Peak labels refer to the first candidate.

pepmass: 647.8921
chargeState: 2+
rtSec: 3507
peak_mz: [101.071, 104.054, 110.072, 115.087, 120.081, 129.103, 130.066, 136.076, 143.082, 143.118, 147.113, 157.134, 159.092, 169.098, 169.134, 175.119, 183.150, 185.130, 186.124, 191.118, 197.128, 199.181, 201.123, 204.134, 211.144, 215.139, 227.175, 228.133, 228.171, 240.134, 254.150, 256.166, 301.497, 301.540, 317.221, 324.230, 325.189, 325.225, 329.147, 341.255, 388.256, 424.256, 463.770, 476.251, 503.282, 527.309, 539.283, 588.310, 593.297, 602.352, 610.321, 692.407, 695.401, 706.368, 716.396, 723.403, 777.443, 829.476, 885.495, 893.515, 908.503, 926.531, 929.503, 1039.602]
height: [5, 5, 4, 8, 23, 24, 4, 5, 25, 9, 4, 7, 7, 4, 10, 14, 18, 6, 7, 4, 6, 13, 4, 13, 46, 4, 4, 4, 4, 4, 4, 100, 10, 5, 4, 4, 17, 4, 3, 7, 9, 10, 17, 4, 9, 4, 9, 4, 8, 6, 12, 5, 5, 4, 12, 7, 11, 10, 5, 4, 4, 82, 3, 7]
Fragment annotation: 147.113 = y1 +K, 204.134 = y2 +G, 317.221 = y3 +L, 388.256 = y4 +A, 503.282 = y5 +D, 602.352 = y6 +V, 716.396 = y7 +N, 829.476 = y8 +L, 926.531 = y9 +P, 463.770 = y9++, 143.082 = b2 +AA, 256.166 = b3 +L, 129.103 = y1-H2O, 186.124 = y2-H2O, 115.087 = a2, 228.171 = a3, 157.134 = internal AL-CO, 183.150 = internal LP-CO, 185.130 = internal AL, 199.181 = internal LL-CO, 211.144 = internal LP, 227.175 = internal LL, 228.133 = internal LN, 324.230 = internal LLP, 325.189 = internal PLN, 329.147 = internal NVD, 424.256 = internal PLNV, 539.283 = internal PLNVD, 610.321 = internal PLNVDA
Best match: AALLPLNVDALGK, probability 99%
Modifications: none
Formula: C59H103N15O17
Monoisotopic mass: 1293.7656 Da
Bonds covered: 11 of 12
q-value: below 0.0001
Neutral mass: 1293.770 Da
Stretches of unproven order: none

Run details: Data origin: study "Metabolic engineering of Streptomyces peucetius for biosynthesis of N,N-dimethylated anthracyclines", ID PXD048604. Species: Streptomyces peucetius subsp. caesius. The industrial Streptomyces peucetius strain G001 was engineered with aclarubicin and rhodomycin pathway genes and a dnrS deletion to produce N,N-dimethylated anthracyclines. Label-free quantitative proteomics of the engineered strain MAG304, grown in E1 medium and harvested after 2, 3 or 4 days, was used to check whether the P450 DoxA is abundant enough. The proteins underwent trypsin digestion. MS2 spectra: HCD, acquired on Q Exactive HF.